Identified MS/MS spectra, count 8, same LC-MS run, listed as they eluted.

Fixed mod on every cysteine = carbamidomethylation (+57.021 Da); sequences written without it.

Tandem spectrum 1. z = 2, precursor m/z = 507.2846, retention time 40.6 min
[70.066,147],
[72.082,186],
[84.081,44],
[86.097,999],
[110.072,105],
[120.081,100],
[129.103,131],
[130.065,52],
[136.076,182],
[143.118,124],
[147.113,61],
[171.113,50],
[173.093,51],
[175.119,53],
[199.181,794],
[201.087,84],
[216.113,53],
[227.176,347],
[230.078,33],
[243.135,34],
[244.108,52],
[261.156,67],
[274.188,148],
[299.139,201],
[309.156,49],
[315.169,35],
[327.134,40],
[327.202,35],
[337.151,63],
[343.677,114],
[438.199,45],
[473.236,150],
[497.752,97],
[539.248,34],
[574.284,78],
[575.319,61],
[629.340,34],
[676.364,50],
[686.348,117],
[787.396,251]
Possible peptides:
* ILGGVTPDNK (99%)
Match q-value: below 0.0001
From protein: Aspartate-semialdehyde dehydrogenase (CNAG_00256, J9VIJ6)
Neutral mass: 1012.555 Da
Stretches of unproven order: G3-V5, P7-D8
Fragment assignments: 86.10 is imm. L/I; 199.18 is a2; 227.18 is b2; 787.40 is y8; 72.08 is imm. V; 473.24 is y4; 70.07 is imm. P; 129.10 is y1-H2O; 143.12 is int LG-CO; 574.28 is y5; 261.16 is y2; 147.11 is y1; 171.11 is int LG; 84.08 is imm. K-NH3; 327.20 is int LGGV; 315.17 is int GGVT; 230.08 is int DN

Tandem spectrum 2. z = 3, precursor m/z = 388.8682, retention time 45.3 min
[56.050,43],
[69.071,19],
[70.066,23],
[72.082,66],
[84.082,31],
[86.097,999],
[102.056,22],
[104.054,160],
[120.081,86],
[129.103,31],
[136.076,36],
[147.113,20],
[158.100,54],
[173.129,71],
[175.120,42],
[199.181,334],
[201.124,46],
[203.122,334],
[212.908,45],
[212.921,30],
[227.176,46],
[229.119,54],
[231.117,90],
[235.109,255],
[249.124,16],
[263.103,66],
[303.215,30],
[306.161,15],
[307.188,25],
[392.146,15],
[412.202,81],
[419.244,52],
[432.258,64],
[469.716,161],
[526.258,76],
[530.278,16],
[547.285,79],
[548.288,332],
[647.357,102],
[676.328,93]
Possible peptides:
* LIDFEDERK (99%)
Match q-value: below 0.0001
From protein: 40S ribosomal protein S6 (CNAG_01152, J9VL75)
Neutral mass: 1163.583 Da
Stretches of unproven order: none
Fragment assignments: 86.10 is imm. L/I; 199.18 is a2; 235.11 is int DF-CO; 469.72 is y7^2+; 676.33 is y5; 120.08 is imm. F; 412.20 is y6^2+; 547.29 is y4; 526.26 is y8^2+; 263.10 is int DF; 432.26 is y3; 229.12 is int ID; 227.18 is b2; 201.12 is int ID-CO; 129.10 is y1-H2O; 84.08 is imm. K-NH3; 303.22 is y2; 102.06 is imm. E; 147.11 is y1; 392.15 is int DFE

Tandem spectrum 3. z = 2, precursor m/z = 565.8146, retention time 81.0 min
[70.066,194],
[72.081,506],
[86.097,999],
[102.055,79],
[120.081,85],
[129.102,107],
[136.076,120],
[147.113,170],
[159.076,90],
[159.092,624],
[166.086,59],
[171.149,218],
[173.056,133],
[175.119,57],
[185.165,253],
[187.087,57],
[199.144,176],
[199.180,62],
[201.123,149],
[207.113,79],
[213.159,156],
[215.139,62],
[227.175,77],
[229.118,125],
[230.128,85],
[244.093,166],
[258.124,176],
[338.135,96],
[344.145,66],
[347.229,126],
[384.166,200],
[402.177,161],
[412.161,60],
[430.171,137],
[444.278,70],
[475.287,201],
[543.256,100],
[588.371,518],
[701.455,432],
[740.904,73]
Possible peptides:
* GDAWLIQTVK (99%)
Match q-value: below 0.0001
From protein: NADH dehydrogenase [ubiquinone] flavoprotein 1, mitochondrial (CNAG_01287, J9VT05)
Neutral mass: 1129.615 Da
Stretches of unproven order: G1-D2, T8-V9
Fragment assignments: 86.10 is imm. L/I; 159.09 is imm. W; 588.37 is y5; 72.08 is imm. V; 701.46 is y6; 475.29 is y4; 258.12 is int AW; 147.11 is y1; 244.09 is b3; 402.18 is a4; 201.12 is int TV; 430.17 is b4; 173.06 is b2; 347.23 is y3; 129.10 is y1-H2O; 543.26 is b5; 230.13 is int AW-CO; 227.18 is int LI; 199.18 is int LI-CO; 412.16 is b4-H2O

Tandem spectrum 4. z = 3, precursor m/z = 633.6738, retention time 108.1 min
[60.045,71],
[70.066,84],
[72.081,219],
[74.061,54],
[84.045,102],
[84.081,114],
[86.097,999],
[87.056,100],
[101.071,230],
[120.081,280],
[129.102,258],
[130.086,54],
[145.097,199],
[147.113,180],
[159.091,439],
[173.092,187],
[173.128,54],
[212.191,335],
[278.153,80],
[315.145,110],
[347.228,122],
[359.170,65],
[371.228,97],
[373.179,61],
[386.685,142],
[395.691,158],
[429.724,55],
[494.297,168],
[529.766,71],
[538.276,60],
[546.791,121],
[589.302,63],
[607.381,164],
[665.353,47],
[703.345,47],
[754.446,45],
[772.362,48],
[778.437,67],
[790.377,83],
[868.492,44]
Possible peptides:
* KIEAM[+15.9949]NSLQNFIFSLK (99%)
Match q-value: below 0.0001
From protein: Heat shock 70 kDa protein C (CNAG_06443, J9VW24)
Neutral mass: 1898.000 Da
Stretches of unproven order: K1-E3, A4-M5, L8-Q9, S14-L15
Fragment assignments: 86.10 is imm. L/I; 120.08 is imm. F; 129.10 is y1-H2O; 101.07 is imm. Q; 147.11 is y1; 494.30 is y4; 607.38 is y5; 395.69 is b7^2+; 386.69 is b7-H2O^2+; 347.23 is y3; 84.08 is imm. K-NH3; 84.05 is imm. E-H2O; 87.06 is imm. N; 371.23 is b3; 790.38 is b7; 60.05 is imm. S; 589.30 is b5; 74.06 is y1^2+; 130.09 is y1-NH3; 772.36 is b7-H2O; 703.35 is b6; 754.45 is y6; 868.49 is y7

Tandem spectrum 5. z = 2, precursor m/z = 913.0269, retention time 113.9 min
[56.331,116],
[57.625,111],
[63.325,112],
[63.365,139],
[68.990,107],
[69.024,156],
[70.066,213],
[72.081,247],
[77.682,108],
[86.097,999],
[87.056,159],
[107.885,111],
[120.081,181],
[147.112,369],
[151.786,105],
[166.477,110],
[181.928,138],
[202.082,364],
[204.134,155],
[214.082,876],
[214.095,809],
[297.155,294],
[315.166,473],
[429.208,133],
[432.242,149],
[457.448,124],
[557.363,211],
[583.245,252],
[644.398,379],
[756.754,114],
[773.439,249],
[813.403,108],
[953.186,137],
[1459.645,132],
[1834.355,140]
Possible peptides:
* NSINNGLILIESPSLIK (90%)
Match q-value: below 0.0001
From protein: Homoaconitase, mitochondrial (CNAG_02565, J9VIU5)
Neutral mass: 1824.039 Da
Stretches of unproven order: N1-S2, N5-I10, P13-I16
Fragment assignments: 86.10 is imm. L/I; 315.17 is b3; 644.40 is y6; 147.11 is y1; 202.08 is b2; 297.16 is b3-H2O; 583.25 is b6-NH3; 773.44 is y7; 70.07 is imm. P; 557.36 is y5; 87.06 is a1; 429.21 is b4

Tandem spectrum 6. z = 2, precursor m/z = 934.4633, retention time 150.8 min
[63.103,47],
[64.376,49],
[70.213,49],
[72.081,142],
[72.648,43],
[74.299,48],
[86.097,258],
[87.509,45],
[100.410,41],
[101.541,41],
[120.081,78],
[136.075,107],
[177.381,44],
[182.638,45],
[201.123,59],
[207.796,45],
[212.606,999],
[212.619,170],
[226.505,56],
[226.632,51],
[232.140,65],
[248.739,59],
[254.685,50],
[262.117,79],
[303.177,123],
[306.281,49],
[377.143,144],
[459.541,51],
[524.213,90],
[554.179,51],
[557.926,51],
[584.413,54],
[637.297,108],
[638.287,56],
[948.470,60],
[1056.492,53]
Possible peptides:
* NFDFIVLGGGAGGCTVAGR (90%)
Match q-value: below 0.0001
From protein: Glucose-methanol-choline oxidoreductase (CNAG_05258, J9VS38)
Neutral mass: 1866.912 Da
Stretches of unproven order: N1-F2, V6-V16, G18-R19
Fragment assignments: 86.10 is imm. L/I; 377.14 is b3; 72.08 is imm. V; 303.18 is y3; 637.30 is b5; 524.21 is b4; 262.12 is b2; 120.08 is imm. F; 232.14 is y2

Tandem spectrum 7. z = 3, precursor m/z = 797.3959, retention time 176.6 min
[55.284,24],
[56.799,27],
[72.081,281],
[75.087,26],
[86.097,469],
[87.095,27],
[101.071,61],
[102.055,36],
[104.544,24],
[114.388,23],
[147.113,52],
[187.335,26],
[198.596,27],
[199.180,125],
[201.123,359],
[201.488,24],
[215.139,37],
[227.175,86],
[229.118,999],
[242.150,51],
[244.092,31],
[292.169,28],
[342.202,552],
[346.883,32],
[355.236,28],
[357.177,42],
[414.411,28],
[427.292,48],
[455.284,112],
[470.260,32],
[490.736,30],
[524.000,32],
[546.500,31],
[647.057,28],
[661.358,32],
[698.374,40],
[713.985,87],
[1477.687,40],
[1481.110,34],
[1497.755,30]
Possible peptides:
* VEIIQDLENMMATHIQTFEK (90%)
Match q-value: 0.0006
From protein: Argonaute (CNAG_04609, J9VW13)
Neutral mass: 2389.166 Da
Stretches of unproven order: V1-E2, Q5-D6, L7-E19
Fragment assignments: 229.12 is b2; 342.20 is b3; 86.10 is imm. L/I; 201.12 is a2; 72.08 is imm. V; 199.18 is int II-CO; 455.28 is b4; 227.18 is int II; 101.07 is imm. Q; 147.11 is y1; 242.15 is int IQ; 427.29 is a4; 357.18 is int IQD; 698.37 is b6; 102.06 is imm. E; 470.26 is int IIQD; 244.09 is int QD; 355.24 is int IIQ

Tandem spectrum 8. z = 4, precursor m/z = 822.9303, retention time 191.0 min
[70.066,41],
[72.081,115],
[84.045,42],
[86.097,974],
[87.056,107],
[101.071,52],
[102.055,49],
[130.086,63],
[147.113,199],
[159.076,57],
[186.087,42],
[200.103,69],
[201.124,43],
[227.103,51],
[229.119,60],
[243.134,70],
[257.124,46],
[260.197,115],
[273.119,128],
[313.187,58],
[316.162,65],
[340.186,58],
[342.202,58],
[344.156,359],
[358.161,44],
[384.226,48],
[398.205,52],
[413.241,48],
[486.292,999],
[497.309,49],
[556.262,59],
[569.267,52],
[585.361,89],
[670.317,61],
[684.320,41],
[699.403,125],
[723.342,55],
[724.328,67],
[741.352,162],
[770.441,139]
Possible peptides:
* SANAPQTAPSEIEQQIAQALLDLEANVPELK (90%)
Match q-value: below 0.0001
From protein: 40S ribosomal protein S7 (CNAG_04445, J9VZI7)
Neutral mass: 3287.692 Da
Stretches of unproven order: S1-A2, P5-Q6, P9-E24, P28-E29
Fragment assignments: 486.29 is y4; 86.10 is imm. L/I; 344.16 is b4; 147.11 is y1; 741.35 is b8; 770.44 is y7; 273.12 is b3; 699.40 is y6; 260.20 is y2; 72.08 is imm. V; 87.06 is imm. N; 585.36 is y5; 243.13 is int EI; 200.10 is int AQ; 724.33 is b8-NH3; 316.16 is a4; 130.09 is y1-NH3; 670.32 is b7; 229.12 is int LD; 556.26 is int PSEIE; 313.19 is int QIA; 342.20 is int LLD; 340.19 is int PEL; 159.08 is b2; 723.34 is b8-H2O; 569.27 is b6; 398.21 is int APQT; 101.07 is imm. Q; 227.10 is int PE; 102.06 is imm. E; 413.24 is int ALLD; 384.23 is int IAQA; 257.12 is int QQ; 358.16 is int DLE; 201.12 is int LD-CO; 84.05 is imm. E-H2O; 186.09 is int AN; 70.07 is imm. P; 684.32 is int PSEIEQ

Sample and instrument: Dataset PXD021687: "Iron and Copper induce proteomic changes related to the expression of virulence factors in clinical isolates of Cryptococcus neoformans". Sample origin: Cryptococcus neoformans VNI. The proteins underwent trypsin digestion. Spectra from Q Exactive HF.